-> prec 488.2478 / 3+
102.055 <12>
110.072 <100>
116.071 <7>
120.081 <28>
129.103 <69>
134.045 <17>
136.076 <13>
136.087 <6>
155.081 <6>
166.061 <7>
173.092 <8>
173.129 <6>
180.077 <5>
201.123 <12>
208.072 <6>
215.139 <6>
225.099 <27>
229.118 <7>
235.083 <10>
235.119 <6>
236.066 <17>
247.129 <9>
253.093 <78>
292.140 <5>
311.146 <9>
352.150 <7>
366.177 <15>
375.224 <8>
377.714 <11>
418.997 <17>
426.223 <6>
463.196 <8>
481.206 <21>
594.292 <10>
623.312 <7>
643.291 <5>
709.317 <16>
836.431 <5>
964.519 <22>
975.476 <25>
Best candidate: DHLDIDHNKKID (high, 99%)
Modified residues: none; Molecular formula: C62H99N19O22; Precursor error: +0.2 ppm; Explained intensity: 56%; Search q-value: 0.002; Species: Homo sapiens; Precursor neutral mass: 1461.722 Da; Stretches of unproven order: D1-H2, H7-K9
Annotated peaks:
imm(H) 110.072
y1+ 134.045
a2+ 225.099
y2-H2O+ 229.118
b2-H2O+ 235.083
y2+ 247.129
b2+ 253.093
b3+ 366.177
y3+ 375.224
y6++ 377.714
y7-H2O++ 426.223
b4-H2O+ 463.196
b4+ 481.206
b5+ 594.292
b6+ 709.317
y8-H2O+ 964.519

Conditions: The material is from Homo sapiens. Sample conditions: material: tooth enamel (archaeological remains). Proteolytic digestion was not part of the sample preparation. The peptides were measured on Q Exactive.